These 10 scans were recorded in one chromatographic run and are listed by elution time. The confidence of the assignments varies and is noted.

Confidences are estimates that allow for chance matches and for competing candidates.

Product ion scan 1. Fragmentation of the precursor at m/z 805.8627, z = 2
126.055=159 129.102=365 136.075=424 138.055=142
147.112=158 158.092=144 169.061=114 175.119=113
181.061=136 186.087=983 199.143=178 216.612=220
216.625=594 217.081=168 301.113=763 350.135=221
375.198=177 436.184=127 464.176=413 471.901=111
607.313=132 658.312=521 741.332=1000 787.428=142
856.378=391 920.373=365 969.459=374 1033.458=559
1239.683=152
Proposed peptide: NADYIIDM[+15.9949]GPEGGNK via the M+1 peak
Confidence: 0.99
Share of listed intensity explained: 65% | Cleavages seen: 8 of 14
Peak identities: 147.11 -> y1 +K | 375.20 -> y4 +GGN | 658.31 -> y7 +GPE | 920.37 -> y9 +DM[+15.9949] | 1033.46 -> y10 +I | 186.09 -> b2 +NA | 301.11 -> b3 +D | 464.18 -> b4 +Y | 129.10 -> y1-H2O | 856.38 -> y9-CH4SO | 969.46 -> y10-CH4SO | 169.06 -> b2-NH3 | 158.09 -> a2 | 436.18 -> a4 | 350.14 -> internal-ADY | 136.08 -> imm(Y)

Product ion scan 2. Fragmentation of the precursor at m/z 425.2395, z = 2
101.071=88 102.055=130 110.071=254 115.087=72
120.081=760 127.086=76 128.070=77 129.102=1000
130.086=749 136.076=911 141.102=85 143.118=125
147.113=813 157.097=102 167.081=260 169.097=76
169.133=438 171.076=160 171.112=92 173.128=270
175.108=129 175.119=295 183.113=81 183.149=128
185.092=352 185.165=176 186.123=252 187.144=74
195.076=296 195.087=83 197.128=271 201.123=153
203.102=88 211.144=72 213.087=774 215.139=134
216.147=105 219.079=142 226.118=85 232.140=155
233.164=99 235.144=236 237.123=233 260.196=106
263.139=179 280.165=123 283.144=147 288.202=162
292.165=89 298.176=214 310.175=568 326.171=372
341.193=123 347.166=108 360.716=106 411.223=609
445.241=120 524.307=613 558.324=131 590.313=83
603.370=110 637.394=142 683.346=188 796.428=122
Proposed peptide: [+26.0157]-EGLITYK
Confidence: 0.85
Precursor error: +0.1 ppm | Share of listed intensity explained: 55% | Cleavages seen: 5 of 6
Peak identities: 147.11 -> y1 +K | 310.18 -> y2 +Y | 411.22 -> y3 +T | 524.31 -> y4 +I | 637.39 -> y5 +L | 213.09 -> b2 +[+26.0157]-EG | 326.17 -> b3 +L | 129.10 -> y1-H2O | 130.09 -> y1-NH3 | 292.17 -> y2-H2O | 195.08 -> b2-H2O | 128.07 -> a1 | 185.09 -> a2 | 298.18 -> a3 | 143.12 -> internal-GL-CO | 171.11 -> internal-GL | 187.14 -> internal-IT-CO | 197.13 -> internal-IT-H2O | 215.14 -> internal-IT | 102.06 -> imm(E) | 136.08 -> imm(Y)

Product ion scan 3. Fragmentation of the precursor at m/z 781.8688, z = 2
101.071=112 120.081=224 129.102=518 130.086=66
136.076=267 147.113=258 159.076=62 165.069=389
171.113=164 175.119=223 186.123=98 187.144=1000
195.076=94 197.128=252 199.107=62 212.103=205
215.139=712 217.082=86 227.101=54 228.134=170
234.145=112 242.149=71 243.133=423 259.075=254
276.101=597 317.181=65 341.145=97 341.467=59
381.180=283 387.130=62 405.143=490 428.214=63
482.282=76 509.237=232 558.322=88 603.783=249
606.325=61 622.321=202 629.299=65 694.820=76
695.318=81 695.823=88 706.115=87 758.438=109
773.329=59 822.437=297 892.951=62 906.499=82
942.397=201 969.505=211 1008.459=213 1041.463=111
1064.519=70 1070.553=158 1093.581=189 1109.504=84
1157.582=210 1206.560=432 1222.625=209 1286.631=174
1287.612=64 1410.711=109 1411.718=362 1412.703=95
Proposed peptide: M[+15.9949]QESTYSLLQMSK via the M+1 peak
Confidence: 0.99
Share of listed intensity explained: 31% | Cleavages seen: 7 of 12
Peak identities: 147.11 -> y1 +K | 234.15 -> y2 +S | 606.33 -> y5 +LQM | 969.51 -> y8 +YSL | 1070.55 -> y9 +T | 1157.58 -> y10 +S | 1286.63 -> y11 +E | 276.10 -> b2 +M[+15.9949]Q | 405.14 -> b3 +E | 129.10 -> y1-H2O | 130.09 -> y1-NH3 | 212.10 -> b2-CH4SO | 259.08 -> b2-NH3 | 341.15 -> b3-CH4SO | 387.13 -> b3-H2O | 101.07 -> imm(Q) | 136.08 -> imm(Y)

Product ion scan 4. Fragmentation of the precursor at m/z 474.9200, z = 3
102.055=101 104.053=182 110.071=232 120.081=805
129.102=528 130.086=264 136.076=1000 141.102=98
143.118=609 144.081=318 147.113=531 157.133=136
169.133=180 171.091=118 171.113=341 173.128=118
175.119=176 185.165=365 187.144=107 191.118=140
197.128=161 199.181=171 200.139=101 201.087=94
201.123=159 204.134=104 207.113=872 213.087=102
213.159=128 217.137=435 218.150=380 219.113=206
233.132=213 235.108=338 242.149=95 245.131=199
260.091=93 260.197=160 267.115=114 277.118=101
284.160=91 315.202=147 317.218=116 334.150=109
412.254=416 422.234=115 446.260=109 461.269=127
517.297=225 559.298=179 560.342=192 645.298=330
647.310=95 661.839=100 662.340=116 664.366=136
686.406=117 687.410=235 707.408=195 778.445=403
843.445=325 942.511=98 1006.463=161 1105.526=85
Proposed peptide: AYMLVGQVHFAGK via the M+2 peak
Confidence: 0.99
Share of listed intensity explained: 37% | Cleavages seen: 6 of 12
Peak identities: 147.11 -> y1 +K | 204.13 -> y2 +G | 559.30 -> y5 +HFA | 843.45 -> y8 +GQV | 942.51 -> y9 +V | 235.11 -> b2 +AY | 129.10 -> y1-H2O | 130.09 -> y1-NH3 | 207.11 -> a2 | 104.05 -> imm(M) | 110.07 -> imm(H) | 120.08 -> imm(F) | 136.08 -> imm(Y)

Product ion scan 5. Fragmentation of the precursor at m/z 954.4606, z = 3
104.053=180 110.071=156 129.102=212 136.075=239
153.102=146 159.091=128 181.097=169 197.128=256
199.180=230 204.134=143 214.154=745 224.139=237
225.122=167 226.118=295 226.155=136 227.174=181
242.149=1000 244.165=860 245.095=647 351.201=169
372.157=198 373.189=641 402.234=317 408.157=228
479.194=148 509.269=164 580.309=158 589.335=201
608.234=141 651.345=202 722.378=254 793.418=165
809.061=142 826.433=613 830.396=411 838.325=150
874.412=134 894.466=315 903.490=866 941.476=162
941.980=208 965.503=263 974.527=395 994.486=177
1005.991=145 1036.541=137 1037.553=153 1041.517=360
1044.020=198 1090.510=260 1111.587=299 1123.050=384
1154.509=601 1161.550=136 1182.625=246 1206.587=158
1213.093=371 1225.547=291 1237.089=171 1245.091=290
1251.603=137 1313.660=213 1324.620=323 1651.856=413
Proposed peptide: QLMPM[+15.9949]YGE[+14.0157]TEPQLMAHAPQYISAPK
Confidence: 0.70
Other contenders: QLM[+15.9949]PMYGE[+14.0157]TEPQLMAHAPQYISAPK 0.05
Same sequence; the site is what is uncertain.
Peak identities, assuming the first: 244.17 -> y2 +PK | 402.23 -> y4 +SA | 903.49 -> y8 | 974.53 -> y9 +A | 1111.59 -> y10 +H | 1182.63 -> y11 +A | 1313.66 -> y12 +M | 1651.86 -> y15 +PQL | 826.43 -> y15++ | 941.48 -> y17++ +TE | 1041.52 -> y19++ +GE[+14.0157] | 1123.05 -> y20++ +Y | 1245.09 -> y22++ +PM[+15.9949] | 830.40 -> y22+++ | 242.15 -> b2 +QL | 373.19 -> b3 +M | 129.10 -> y1-H2O | 226.16 -> y2-H2O | 1213.09 -> y22-CH4SO++ | 224.14 -> b2-H2O | 225.12 -> b2-NH3 | 214.15 -> a2 | 226.12 -> internal-PQ | 245.10 -> internal-PM[+15.9949] | 408.16 -> internal-PM[+15.9949]Y | 608.23 -> internal-PM[+15.9949]YGE[+14.0157] | 104.05 -> imm(M) | 110.07 -> imm(H) | 136.08 -> imm(Y) | 941.98 -> y17++ M+1

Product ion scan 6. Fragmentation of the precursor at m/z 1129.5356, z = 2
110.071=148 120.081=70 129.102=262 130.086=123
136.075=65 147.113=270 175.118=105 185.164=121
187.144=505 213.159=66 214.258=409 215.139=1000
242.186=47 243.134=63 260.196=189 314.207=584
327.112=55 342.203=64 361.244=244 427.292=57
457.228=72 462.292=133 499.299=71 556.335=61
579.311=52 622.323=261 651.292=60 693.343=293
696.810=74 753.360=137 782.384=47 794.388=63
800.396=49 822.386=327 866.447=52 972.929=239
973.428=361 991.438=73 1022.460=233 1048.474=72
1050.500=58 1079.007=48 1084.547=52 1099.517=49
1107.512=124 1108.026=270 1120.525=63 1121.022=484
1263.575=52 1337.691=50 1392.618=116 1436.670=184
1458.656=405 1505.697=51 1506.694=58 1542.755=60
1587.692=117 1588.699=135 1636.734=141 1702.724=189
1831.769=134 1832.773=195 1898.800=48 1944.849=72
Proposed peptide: TLVLEDEPETNELMC[+57.0215]TTLK + a sodium ion in place of a proton (+21.982 Da) (site open)
Confidence: 0.90
Peak identities: 147.11 -> y1 +K | 260.20 -> y2 +L | 361.24 -> y3 +T | 462.29 -> y4 +T | 622.32 -> y5 +C[+57.0215] | 753.36 -> y6 +M | 866.45 -> y7 +L | 1436.67 -> y12 | 1587.69 -> y13 +E[+21.9819] | 1702.72 -> y14 +D | 1831.77 -> y15 +E | 1944.85 -> y16 +L | 972.93 -> y16++ | 1022.46 -> y17++ +V | 1079.01 -> y18++ +L | 215.14 -> b2 +TL | 314.21 -> b3 +V | 427.29 -> b4 +L | 556.34 -> b5 +E | 822.39 -> b7 +DE[+21.9819] | 1048.47 -> b9 +PE | 1263.58 -> b11 +TN | 1392.62 -> b12 +E | 1505.70 -> b13 +L | 1636.73 -> b14 +M | 129.10 -> y1-H2O | 130.09 -> y1-NH3 | 242.19 -> y2-H2O | 187.14 -> a2 | 794.39 -> a7 | 1120.53 -> p-H2O++ | 1121.02 -> p-NH3++ | 185.16 -> internal-LV-CO | 213.16 -> internal-LV | 243.13 -> internal-LE | 342.20 -> internal-VLE | 457.23 -> internal-VLED | 973.43 -> y16++ M+1 | 1506.69 -> b13 M+1 | 1588.70 -> y13 M+1 | 1832.77 -> y15 M+1

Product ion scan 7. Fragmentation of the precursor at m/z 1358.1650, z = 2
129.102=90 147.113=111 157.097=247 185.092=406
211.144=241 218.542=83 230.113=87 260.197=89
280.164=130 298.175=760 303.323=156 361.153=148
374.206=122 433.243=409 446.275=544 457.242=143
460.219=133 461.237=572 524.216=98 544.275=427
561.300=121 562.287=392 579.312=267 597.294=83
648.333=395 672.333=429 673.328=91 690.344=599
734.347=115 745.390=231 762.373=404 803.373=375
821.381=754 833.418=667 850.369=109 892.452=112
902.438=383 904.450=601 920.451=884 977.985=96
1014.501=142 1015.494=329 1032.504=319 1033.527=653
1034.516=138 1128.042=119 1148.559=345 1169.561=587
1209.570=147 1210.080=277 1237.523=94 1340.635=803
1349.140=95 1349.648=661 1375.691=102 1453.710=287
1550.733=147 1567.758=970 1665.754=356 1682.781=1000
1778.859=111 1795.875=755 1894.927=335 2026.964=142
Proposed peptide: SPLYTQMVLN[+0.9840]NVGQYAATPGSDFLK
Confidence: 0.95
Precursor error: -3.9 ppm | Share of listed intensity explained: 75% | Cleavages seen: 13 of 24
Peak identities: 147.11 -> y1 +K | 260.20 -> y2 +L | 1169.56 -> y11 | 1453.71 -> y14 +VGQ | 1567.76 -> y15 +N | 1682.78 -> y16 +N[+0.9840] | 1795.88 -> y17 +L | 1894.93 -> y18 +V | 1128.04 -> y21++ +TQM | 1209.57 -> y22++ +Y | 185.09 -> b2 +SP | 298.18 -> b3 +L | 461.24 -> b4 +Y | 562.29 -> b5 +T | 690.34 -> b6 +Q | 821.38 -> b7 +M | 920.45 -> b8 +V | 1033.53 -> b9 +L | 1148.56 -> b10 +N[+0.9840] | 129.10 -> y1-H2O | 648.33 -> y6-H2O | 745.39 -> y7-H2O | 1550.73 -> y15-NH3 | 1665.75 -> y16-NH3 | 1778.86 -> y17-NH3 | 280.16 -> b3-H2O | 544.28 -> b5-H2O | 672.33 -> b6-H2O | 673.33 -> b6-NH3 | 803.37 -> b7-H2O | 902.44 -> b8-H2O | 157.10 -> a2 | 433.24 -> a4 | 892.45 -> a8 | 1349.14 -> p-H2O++ | 1349.65 -> p-NH3++ | 211.14 -> internal-PL | 230.11 -> internal-TQ | 361.15 -> internal-TQM | 374.21 -> internal-PLY | 460.22 -> internal-TQMV | 524.22 -> internal-YTQM | 734.35 -> internal-PLYTQM | 1210.08 -> y22++ M+1

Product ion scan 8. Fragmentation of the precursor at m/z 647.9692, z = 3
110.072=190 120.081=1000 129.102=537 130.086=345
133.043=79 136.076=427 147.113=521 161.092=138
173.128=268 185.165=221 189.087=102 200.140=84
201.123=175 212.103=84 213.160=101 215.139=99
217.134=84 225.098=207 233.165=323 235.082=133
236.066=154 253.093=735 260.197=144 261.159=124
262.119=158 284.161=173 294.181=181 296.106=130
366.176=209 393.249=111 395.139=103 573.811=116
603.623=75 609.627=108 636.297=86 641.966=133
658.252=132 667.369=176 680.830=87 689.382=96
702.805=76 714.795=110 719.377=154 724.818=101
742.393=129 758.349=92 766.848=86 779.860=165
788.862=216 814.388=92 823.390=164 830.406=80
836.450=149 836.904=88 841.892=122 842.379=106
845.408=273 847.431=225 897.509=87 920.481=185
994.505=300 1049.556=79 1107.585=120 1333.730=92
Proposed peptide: DHLTDMYPILELGTSAK + a calcium ion in place of two protons (+37.947 Da) (site open)
Confidence: 0.40
Peak identities: 147.11 -> y1 +K | 680.83 -> y12++ | 788.86 -> y14++ +TD | 845.41 -> y15++ +L | 609.63 -> y16+++ +H | 253.09 -> b2 +DH | 366.18 -> b3 +L | 129.10 -> y1-H2O | 130.09 -> y1-NH3 | 200.14 -> y2-H2O | 201.12 -> y2-NH3 | 779.86 -> y14-H2O++ | 235.08 -> b2-H2O | 225.10 -> a2 | 641.97 -> p-H2O+++ | 110.07 -> imm(H) | 136.08 -> imm(Y)

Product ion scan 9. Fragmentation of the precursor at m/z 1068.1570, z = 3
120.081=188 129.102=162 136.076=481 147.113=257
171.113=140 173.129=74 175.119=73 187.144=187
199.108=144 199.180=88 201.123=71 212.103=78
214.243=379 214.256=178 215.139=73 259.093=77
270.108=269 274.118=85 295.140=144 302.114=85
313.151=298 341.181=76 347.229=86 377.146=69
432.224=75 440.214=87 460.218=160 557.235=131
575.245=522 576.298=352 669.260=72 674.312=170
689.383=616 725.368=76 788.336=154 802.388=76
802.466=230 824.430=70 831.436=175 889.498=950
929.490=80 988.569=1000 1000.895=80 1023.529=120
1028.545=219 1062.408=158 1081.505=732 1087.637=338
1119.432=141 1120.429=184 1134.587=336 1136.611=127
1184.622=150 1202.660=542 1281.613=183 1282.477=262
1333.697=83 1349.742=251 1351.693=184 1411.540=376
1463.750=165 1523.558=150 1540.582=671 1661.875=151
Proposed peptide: DWFTHTNC[+57.0215]GYEEPSN[+0.9840]FDVVSILKDSIK
Confidence: 0.80
Other contenders: DWFTHTNC[+57.0215]GYEEPSNFDVVSILKDSIK via the M+1 peak 0.10
Deamidation and a 13C precursor both add about 1 Da.
Peak identities, assuming the first: 147.11 -> y1 +K | 347.23 -> y3 +SI | 302.11 -> b2 +DW | 788.34 -> b6 | 1062.41 -> b8 +NC[+57.0215] | 1119.43 -> b9 +G | 1411.54 -> b11 +YE | 1540.58 -> b12 +E | 129.10 -> y1-H2O | 1523.56 -> b12-NH3 | 274.12 -> a2 | 120.08 -> imm(F) | 136.08 -> imm(Y) | 1120.43 -> b9 M+1

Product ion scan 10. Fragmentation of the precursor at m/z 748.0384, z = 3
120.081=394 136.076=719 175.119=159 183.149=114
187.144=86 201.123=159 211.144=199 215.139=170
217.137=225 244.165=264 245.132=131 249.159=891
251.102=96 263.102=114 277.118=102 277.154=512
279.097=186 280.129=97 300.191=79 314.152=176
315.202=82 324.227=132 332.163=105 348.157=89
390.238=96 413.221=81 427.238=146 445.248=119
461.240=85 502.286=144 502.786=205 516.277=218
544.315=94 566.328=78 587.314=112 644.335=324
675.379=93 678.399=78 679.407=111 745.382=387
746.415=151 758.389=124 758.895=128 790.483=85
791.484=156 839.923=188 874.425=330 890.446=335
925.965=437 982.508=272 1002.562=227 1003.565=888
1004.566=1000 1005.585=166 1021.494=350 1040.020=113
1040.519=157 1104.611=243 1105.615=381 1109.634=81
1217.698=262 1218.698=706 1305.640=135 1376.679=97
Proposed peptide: YDIATYYIVATAEATTNLAR, carrying a sodium ion in place of a proton (+21.982 Da) at an undetermined site
Confidence: 0.40
Peak identities: 175.12 -> y1 +R | 675.38 -> y6 | 746.42 -> y7 +A | 758.39 -> y14++ | 839.92 -> y15++ +Y | 890.45 -> y16++ +T | 925.97 -> y17++ +A | 982.51 -> y18++ +I | 1040.02 -> y19++ +D | 279.10 -> b2 +YD | 251.10 -> a2 | 136.08 -> imm(Y) | 758.90 -> y14++ M+1 | 1040.52 -> y19++ M+1

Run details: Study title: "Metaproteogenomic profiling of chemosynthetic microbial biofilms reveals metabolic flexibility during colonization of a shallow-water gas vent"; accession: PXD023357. Experimental condition: organism: microbial mat metagenome (Epsilon- and Gammaproteobacteria); material: filamentous microbial biofilm; setting: shallow-water marine gas vent, about 3 m depth; extract: total protein, Laemmli buffer and urea, in-gel trypsin digest; method: label-free nanoLC-MS/MS, C18, Q Exactive HF, data-dependent acquisition. Peptides were generated by digestion with trypsin.